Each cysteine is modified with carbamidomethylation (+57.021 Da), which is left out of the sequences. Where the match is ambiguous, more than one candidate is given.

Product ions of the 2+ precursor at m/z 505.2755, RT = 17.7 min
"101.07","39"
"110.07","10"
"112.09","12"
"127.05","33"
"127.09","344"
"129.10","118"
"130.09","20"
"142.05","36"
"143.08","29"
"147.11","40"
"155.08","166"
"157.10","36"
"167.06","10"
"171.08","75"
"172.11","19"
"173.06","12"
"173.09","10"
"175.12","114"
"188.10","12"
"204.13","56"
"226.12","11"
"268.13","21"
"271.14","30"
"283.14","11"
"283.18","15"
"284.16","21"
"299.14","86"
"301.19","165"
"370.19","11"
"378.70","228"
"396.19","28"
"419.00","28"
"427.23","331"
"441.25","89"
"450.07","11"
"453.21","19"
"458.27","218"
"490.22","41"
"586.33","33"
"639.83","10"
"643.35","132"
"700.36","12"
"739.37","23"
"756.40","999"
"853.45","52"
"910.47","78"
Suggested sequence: VGPP[+15.9949]GQP[+15.9949]GLR (75%)
Observed mass: 1008.536 Da
Annotation: 101.07: Imm-Q, 112.09: Imm-R-NH3, 127.09: int(GP-CO), 129.10: a2, 143.08: int(P[+15.9949]G-CO), 155.08: int(GP), 157.10: b2, 171.08: int(P[+15.9949]G), 175.12: y1, 268.13: int(GPP[+15.9949]), 284.16: int(P[+15.9949]GL), 299.14: int(P[+15.9949]GQ), 370.19: y7-NH3++, 378.70: y7++, 396.19: int(PP[+15.9949]GQ), 427.23: y8++, 441.25: y4-NH3, 458.27: y4, 586.33: y5, 643.35: y6, 739.37: y7-NH3, 756.40: y7, 853.45: y8, 910.47: y9

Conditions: Species of origin: Homo sapiens. Sample conditions: material: Dupuytren's cord explant tissue; clinical group: Dupuytren's disease. The digestion used trypsin. Measured on Q Exactive.